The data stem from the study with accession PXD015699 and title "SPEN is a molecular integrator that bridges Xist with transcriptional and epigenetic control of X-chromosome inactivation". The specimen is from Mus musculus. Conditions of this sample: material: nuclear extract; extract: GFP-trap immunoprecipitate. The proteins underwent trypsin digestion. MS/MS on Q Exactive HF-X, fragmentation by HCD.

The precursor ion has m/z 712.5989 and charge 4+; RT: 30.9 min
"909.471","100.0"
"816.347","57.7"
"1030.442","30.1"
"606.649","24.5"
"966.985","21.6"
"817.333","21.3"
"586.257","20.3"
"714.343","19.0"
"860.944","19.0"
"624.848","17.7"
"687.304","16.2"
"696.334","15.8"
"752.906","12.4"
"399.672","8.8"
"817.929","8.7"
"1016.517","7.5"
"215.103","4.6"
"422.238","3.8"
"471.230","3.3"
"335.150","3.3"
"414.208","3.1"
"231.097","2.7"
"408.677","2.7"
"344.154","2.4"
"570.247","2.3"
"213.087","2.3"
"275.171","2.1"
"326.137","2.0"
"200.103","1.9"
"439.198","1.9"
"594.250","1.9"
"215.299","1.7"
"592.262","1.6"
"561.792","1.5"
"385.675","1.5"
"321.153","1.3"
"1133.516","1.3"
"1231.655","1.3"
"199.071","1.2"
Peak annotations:
213.087	int DP
215.103	int VD
231.097	int TE
335.150	b7-H2O(2+)
344.154	b7(2+)
399.672	b8-H2O(2+)
408.677	b8(2+)
414.208	b4
471.230	b5
570.247	int PSEQQ
586.257	b6
606.649	y15(3+)
624.848	y10(2+)
687.304	b7
752.906	y12(2+)
816.347	b8
860.944	y14(2+)
909.471	y15(2+)
966.985	y16(2+)
1016.517	y17(2+)
1030.442	b10
1231.655	y10-NH3
Possible identities: {"REGAGDTEVDPSEQQPQQHNLSLRR": 0.90}
Modifications: none
Elemental formula: C115H187N41O44
Calculated mass: 2846.3656 Da
Error: +0.3 ppm
Explained intensity: 80%
Bonds covered: 10 of 24
Organism: Mus musculus
Stretches of unproven order: R1-A4, S12-E13, P16-R25